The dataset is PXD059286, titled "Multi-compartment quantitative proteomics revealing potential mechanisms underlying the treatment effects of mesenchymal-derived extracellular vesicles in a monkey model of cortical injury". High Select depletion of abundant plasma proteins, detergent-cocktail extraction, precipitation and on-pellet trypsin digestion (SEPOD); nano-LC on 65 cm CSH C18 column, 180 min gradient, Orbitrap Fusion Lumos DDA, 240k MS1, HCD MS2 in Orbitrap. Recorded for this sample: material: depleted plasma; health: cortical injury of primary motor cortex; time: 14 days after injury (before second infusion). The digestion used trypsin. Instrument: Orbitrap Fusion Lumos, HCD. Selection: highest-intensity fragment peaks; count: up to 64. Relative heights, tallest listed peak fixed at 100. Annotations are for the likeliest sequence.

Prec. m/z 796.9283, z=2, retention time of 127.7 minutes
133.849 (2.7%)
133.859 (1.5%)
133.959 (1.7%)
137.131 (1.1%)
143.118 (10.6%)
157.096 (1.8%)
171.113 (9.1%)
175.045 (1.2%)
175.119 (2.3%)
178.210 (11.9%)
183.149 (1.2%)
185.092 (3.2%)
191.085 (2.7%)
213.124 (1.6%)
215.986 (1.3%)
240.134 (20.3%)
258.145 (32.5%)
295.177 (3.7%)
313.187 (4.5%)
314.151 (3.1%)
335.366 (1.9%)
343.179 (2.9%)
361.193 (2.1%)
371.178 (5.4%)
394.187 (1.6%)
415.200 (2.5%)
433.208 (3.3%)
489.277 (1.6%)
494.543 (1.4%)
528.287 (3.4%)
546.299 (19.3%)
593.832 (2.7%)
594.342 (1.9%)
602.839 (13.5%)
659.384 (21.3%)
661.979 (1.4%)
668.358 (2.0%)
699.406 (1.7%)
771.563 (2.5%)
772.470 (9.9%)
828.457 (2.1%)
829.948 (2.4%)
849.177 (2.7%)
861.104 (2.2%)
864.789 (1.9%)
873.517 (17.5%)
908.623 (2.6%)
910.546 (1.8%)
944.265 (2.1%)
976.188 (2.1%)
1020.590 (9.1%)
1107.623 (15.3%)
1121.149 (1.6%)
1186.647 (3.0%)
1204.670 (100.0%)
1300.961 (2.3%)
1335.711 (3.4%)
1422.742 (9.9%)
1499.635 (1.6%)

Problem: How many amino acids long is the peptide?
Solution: Residue count: 15.

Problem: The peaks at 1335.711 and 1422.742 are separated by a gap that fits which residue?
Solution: The separation is 87.031, consistent with serine (S) at residue mass 87.032.

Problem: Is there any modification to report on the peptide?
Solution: No, none.

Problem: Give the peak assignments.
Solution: 175.119 y1 +R, 489.277 y4 +SNI, 546.299 y5 +G, 659.384 y6 +L, 772.470 y7 +I, 873.517 y8 +T, 1020.590 y9 +F, 1107.623 y10 +S, 1204.670 y11 +P, 602.839 y11^2, 1335.711 y12 +M, 668.358 y12^2, 1422.742 y13 +S, 171.113 b2 +AV, 258.145 b3 +S, 528.287 y5-H2O, 593.832 y11-H2O^2, 240.134 b3-H2O, 371.178 b4-H2O, 143.118 a2, 157.096 PS-CO internal, 185.092 PS internal, 415.200 VSMP internal, 433.208 PSFT internal

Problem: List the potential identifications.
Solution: AVSMPSFTILGSNIR (prob. 99%)

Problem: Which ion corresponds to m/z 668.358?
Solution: Assignment for m/z 668.358: y12^2, i.e. the last 12 residues (MPSFTILGSNIR), charge 2+.